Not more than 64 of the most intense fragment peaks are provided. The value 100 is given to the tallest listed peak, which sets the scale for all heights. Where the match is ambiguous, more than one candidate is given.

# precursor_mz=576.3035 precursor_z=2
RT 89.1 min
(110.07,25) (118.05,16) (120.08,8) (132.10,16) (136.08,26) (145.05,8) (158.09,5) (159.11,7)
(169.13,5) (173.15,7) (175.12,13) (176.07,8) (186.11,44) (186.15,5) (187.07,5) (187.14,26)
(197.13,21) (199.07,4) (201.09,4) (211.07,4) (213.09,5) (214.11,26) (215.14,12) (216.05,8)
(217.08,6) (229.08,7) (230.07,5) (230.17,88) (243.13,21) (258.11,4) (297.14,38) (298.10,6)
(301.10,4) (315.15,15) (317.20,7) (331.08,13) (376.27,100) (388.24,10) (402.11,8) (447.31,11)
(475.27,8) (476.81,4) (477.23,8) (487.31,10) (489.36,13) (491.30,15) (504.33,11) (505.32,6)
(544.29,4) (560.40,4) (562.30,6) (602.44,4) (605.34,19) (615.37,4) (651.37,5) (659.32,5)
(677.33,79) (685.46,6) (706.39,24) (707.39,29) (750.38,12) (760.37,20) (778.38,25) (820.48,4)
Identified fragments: 132.10 y1, 317.20 b1, 388.24 b2, 475.27 b3, 562.30 b4, 677.33 b5, 778.38 b6, 243.13 y2-H2O, 544.29 b4-H2O, 659.32 b5-H2O, 760.37 b6-H2O, 750.38 a6, 230.17 cleaved tag
Matches: {"[TMT6plex]-SASSDTIEL": 0.99}
Modified residues: a TMT 6/10/11-plex tag on the N-terminus | Chemical formula: C45[13C]4H83N10[15N]O20 | Monoisotopic mass: 1150.5920 Da | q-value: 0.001 | Protein: Proline-rich transmembrane protein 3 (PRRT3, Q5FWE3)

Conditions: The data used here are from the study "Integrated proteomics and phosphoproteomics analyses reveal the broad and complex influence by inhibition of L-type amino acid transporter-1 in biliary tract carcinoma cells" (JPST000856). The material is from Homo sapiens. Conditions of this sample: strain: KKU-055; material: biliary tract cancer cells; extract: whole proteome. Proteolysis was carried out with trypsin. Spectrometer: Q Exactive.